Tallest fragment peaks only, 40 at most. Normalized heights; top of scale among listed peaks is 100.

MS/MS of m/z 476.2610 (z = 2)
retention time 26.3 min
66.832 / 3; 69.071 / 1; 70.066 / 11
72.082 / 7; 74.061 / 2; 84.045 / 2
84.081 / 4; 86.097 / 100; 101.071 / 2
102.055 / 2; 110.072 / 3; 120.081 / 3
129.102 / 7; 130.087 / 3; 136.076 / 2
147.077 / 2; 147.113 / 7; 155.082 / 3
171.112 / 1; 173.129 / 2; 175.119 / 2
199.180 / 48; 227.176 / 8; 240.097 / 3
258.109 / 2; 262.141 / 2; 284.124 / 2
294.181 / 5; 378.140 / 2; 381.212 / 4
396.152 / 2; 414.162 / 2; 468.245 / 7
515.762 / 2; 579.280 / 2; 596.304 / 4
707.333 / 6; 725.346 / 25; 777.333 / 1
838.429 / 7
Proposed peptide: LIEQSSFK
Assignment confidence: firm
Alternative assignments: none
Error: +0.2 ppm; Share of listed intensity explained: 83%; Bond coverage: 7 of 7; Protein's organism: Myxococcus xanthus; Precursor neutral mass: 950.507 Da
Ions assigned: imm. E-H2O 84.045 | imm. K-NH3 84.081 | imm. L/I 86.097 | imm. Q 101.071 | imm. E 102.055 | imm. F 120.081 | y1-H2O 129.102 | y1-NH3 130.087 | y1 147.113 | a2 199.180 | b2 227.176 | internal EQ-H2O 240.097 | internal EQ 258.109 | y2 294.181 | y3 381.212 | y4 468.245 | y5-NH3 579.280 | y5 596.304 | y6-H2O 707.333 | y6 725.346 | y7 838.429

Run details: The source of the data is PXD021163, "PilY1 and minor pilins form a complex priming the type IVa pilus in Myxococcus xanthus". Biological source: Myxococcus xanthus DK 1622. Proteolysis: trypsin. Note that the instrument was Q Exactive.